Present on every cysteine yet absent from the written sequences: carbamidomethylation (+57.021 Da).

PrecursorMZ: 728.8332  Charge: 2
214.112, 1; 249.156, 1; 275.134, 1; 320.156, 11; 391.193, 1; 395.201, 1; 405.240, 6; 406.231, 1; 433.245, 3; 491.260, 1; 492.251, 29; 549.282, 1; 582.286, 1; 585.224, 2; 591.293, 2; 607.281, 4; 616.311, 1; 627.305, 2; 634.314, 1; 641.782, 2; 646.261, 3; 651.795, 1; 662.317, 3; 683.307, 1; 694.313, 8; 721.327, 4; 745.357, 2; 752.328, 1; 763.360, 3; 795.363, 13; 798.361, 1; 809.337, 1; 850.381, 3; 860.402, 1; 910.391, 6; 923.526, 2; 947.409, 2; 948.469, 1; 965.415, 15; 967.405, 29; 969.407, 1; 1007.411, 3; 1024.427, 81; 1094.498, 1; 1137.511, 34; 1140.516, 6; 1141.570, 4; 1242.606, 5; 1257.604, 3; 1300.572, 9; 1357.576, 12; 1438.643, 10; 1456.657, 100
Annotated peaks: y3 = 395.20 | y4 = 492.25 | y5 = 607.28 | y6 = 694.31 | y7 = 795.36 | y8 = 910.39 | y9 = 967.41 | y10 = 1024.43 | y11 = 1137.51 | y12 = 1300.57 | y13 = 1357.58 | b3 = 320.16 | b4 = 433.25 | b7 = 662.32 | b8 = 763.36 | b9 = 850.38 | b10 = 965.42 | y10-NH3 = 1007.41 | y12-H2O^2 = 641.78 | b8-H2O = 745.36 | b10-H2O = 947.41 | a7 = 634.31 | prec = 1456.66 | internal-GYIG = 391.19
Likeliest peptide: VGYIGGDTSDPGYR
Probability correct: 99%
Calculated mass: 1455.6630 Da
Precursor mass error: -7.7 ppm
Matched intensity: 84%
Backbone bonds with an ion: 11 of 13
From protein: peptide-methionine (S)-S-oxide reductase (PDIGIT_LOCUS7755, A0A9W4UEV1)
Location: 59-72
Species: Periconia digitata
Observed mass: 1455.652 Da
Stretches of unproven order: G12-R14

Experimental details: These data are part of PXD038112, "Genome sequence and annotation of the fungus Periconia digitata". The biological material was derived from Periconia digitata. The sample: strain: Y3 (CNCM I-4278); material: mycelium. The proteins were cleaved with trypsin. The experiment used timsTOF Pro as its mass spectrometer.